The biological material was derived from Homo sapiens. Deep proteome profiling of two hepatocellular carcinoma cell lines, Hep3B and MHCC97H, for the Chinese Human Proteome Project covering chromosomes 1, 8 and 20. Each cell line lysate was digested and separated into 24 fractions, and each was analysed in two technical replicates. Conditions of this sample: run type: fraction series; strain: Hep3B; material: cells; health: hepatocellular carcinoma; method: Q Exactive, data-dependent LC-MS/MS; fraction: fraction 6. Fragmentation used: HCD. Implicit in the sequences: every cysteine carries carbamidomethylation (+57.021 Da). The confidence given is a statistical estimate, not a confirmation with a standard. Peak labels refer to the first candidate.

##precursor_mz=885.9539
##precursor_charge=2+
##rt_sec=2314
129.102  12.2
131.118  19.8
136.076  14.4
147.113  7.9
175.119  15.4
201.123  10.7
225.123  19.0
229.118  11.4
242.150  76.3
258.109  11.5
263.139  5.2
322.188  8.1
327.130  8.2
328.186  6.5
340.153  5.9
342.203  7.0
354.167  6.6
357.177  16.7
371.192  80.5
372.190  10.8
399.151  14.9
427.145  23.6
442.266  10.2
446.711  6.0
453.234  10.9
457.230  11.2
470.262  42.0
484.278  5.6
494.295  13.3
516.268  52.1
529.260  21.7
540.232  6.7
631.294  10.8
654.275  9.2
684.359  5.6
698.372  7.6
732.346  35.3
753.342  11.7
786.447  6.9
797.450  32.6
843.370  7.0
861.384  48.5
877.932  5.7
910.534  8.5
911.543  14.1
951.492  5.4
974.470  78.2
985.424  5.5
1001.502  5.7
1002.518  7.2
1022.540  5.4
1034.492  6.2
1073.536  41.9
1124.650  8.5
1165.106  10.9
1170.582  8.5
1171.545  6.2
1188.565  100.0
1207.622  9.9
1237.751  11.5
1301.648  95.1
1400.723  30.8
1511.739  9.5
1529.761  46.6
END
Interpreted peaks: y1 +R (175.119) | y2 +F (322.188) | y4 +GH (516.268) | y5 +D (631.294) | y6 +T (732.346) | y7 +E (861.384) | y8 +L (974.470) | y9 +V (1073.536) | y10 +D (1188.565) | y11 +I (1301.648) | y12 +V (1400.723) | y13 +E (1529.761) | b2 +LQ (242.150) | b3 +E (371.192) | b4 +V (470.262) | b6 +ID (698.372) | y7-H2O (843.370) | y10-NH3 (1171.545) | y13-H2O (1511.739) | b2-NH3 (225.123) | b3-NH3 (354.167) | b4-NH3 (453.234) | b9-NH3 (1022.540) | a4 (442.266) | int(EV-CO) (201.123) | int(EV) (229.118) | int(QE) (258.109) | int(VID) (328.186) | int(EVI) (342.203) | int(QEV) (357.177) | int(EVID) (457.230)
Suggested sequence: LQEVIDVLETDGHFR
Est. probability: 99%
Not ruled out: none close
Mods: none
Monoisotopic mass: 1769.8948 Da
Precursor error: -0.9 ppm
Bond coverage: 12 of 14
Protein match: Nucleobindin-1 (NUCB1, Q02818)
Precursor neutral mass: 1769.893 Da